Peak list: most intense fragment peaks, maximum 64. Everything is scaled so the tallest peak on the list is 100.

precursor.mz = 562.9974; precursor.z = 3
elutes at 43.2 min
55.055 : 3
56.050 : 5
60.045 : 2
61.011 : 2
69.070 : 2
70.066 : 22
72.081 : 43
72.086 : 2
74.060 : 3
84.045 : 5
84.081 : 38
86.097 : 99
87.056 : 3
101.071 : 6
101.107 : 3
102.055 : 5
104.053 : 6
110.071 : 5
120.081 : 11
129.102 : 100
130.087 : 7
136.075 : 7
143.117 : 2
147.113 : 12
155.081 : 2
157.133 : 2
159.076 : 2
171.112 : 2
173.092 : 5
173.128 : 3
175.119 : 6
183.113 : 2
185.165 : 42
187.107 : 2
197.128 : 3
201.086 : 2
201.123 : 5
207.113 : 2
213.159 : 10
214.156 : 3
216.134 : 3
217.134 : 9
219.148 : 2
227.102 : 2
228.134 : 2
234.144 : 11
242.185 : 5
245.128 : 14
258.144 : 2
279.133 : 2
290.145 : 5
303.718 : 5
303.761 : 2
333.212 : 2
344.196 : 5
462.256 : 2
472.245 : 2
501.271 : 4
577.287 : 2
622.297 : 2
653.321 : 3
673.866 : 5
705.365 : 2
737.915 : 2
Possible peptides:
1. VIKPFVQGIKDEVSK - 99%
Mods: none | Calculated mass: 1685.9716 Da | Mass error: -0.7 ppm | Intensity explained: 83% | Backbone bonds with an ion: 8 of 14 | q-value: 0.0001
Ions assigned:
60.05 imm(S)
70.07 imm(P)
72.08 imm(V)
74.06 y1^2
84.05 imm(E-H2O)
84.08 imm(K-NH3)
86.10 imm(L/I)
101.07 imm(Q)
101.11 imm(K)
102.06 imm(E)
120.08 imm(F)
129.10 y1-H2O
130.09 y1-NH3
143.12 internal-GI-CO
147.11 y1
171.11 internal-GI
185.17 a2
187.11 internal-VS
213.16 b2
216.13 y2-H2O
217.13 internal-PF-CO
228.13 internal-VQ
234.14 y2
242.19 internal-IK
245.13 internal-PF
333.21 y3
344.20 internal-PFV
462.26 y4
577.29 y5
673.87 y12^2
705.37 y6
737.92 y13^2

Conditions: This one is from Fructobacillus tropaeoli. Sample conditions: strain: CRL 2034; material: cell-free extract; medium: MRSf; time: 24 h growth; extract: size-exclusion chromatography selenium peak fraction, trypsin digest. Proteins were subjected to digestion with trypsin. Mass spectrometer: Q Exactive HF. Fragmentation method: HCD.